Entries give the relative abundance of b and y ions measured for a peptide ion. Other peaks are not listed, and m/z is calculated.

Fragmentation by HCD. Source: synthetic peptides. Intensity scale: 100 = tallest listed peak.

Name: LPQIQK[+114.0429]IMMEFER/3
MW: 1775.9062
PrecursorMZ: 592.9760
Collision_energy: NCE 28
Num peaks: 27
175.119 6 y1
211.144 6 b2
226.119 5 y3(2+)
304.162 3 y2
339.203 12 b3
356.160 4 y5(2+)
411.745 14 b6(2+)
421.680 10 y6(2+)
451.230 20 y3
452.287 11 b4
468.287 8 b7(2+)
533.807 8 b8(2+)
580.273 38 y4
580.345 15 b5
599.291 12 y8(2+)
663.321 6 y9(2+)
711.313 94 y5
719.863 8 y10(2+)
783.892 7 y11(2+)
822.483 22 b6
832.418 34 y12(2+)
842.354 100 y6
935.567 13 b7
955.438 16 y7
1066.608 4 b8
1197.575 2 y8
1438.718 1 y10

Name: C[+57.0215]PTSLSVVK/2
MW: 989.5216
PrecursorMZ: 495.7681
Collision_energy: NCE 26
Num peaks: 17
147.113 50 y1
246.181 33 y2
258.091 28 b2
345.250 7 y3
359.138 23 b3
367.226 4 y7(2+)
415.753 100 y8(2+)
432.282 35 y4
446.170 4 b4
545.366 33 y5
559.254 5 b5
632.398 55 y6
646.286 10 b6
733.445 93 y7
745.355 10 b7
830.498 42 y8
844.423 9 b8

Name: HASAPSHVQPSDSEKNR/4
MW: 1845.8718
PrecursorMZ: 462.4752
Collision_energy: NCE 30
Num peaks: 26
209.103 7 b2
289.162 19 y2
296.135 30 b3
317.169 53 y5(2+)
344.662 46 b7(2+)
367.172 24 b4
374.683 8 y6(2+)
417.257 37 y3
432.881 14 y11(3+)
458.225 56 b9(2+)
466.725 100 y8(2+)
494.243 96 y13(3+)
517.922 43 y14(3+)
546.299 19 y4
551.257 13 b6
580.289 19 y10(2+)
607.781 12 b12(2+)
633.331 29 y5
648.818 20 y11(2+)
688.316 16 b7
692.334 18 y12(2+)
740.861 54 y13(2+)
748.358 21 y6
835.390 18 y7
932.443 59 y8
1060.502 10 y9

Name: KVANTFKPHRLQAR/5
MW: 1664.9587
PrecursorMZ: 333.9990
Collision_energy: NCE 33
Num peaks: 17
175.119 11 y1
228.171 3 b2
246.156 3 y2
293.175 6 y7(3+)
299.208 4 b3
322.204 7 y5(2+)
335.874 2 y8(3+)
374.215 2 y3
384.896 1 y9(3+)
390.733 18 y6(2+)
393.896 1 b10(3+)
418.579 1 y10(3+)
439.259 100 y7(2+)
487.299 6 y4
503.307 18 y8(2+)
576.841 7 y9(2+)
627.365 4 y10(2+)

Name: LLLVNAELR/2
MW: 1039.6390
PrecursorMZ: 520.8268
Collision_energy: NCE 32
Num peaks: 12
175.119 5 y1
227.175 65 b2
288.203 10 y2
340.259 15 b3
351.201 1 y6(2+)
407.743 2 y7(2+)
417.246 4 y3
488.283 9 y4
602.326 60 y5
701.394 64 y6
814.478 100 y7
927.562 11 y8

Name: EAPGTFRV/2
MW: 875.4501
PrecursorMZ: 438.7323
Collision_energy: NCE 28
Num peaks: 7
201.087 3 b2
338.692 100 y6(2+)
374.211 1 y7(2+)
421.256 4 y3
522.303 8 y4
579.325 29 y5
676.378 25 y6

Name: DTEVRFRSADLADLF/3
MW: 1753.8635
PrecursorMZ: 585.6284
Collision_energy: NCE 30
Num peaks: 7
166.086 25 y1
279.170 3 y2
589.283 9 b10(2+)
645.826 6 b11(2+)
681.344 10 b12(2+)
738.857 100 b13(2+)
795.400 22 b14(2+)

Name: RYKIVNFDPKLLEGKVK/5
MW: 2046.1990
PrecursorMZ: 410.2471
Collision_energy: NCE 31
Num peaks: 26
147.113 22 y1
187.642 1 y3(2+)
216.152 22 y4(2+)
246.181 15 y2
281.179 3 b4(2+)
320.172 5 b2
330.713 2 b5(2+)
337.890 100 y9(3+)
374.276 3 y3
387.735 4 b6(2+)
393.758 6 y7(2+)
431.298 28 y4
448.267 20 b3
457.805 16 y8(2+)
461.269 4 b7(2+)
506.332 6 y9(2+)
518.782 58 b8(2+)
560.340 23 y5
561.351 19 b4
631.356 2 b10(2+)
660.419 16 b5
673.424 15 y6
694.401 3 y12(2+)
774.462 5 b6
786.508 7 y7
1036.557 2 b8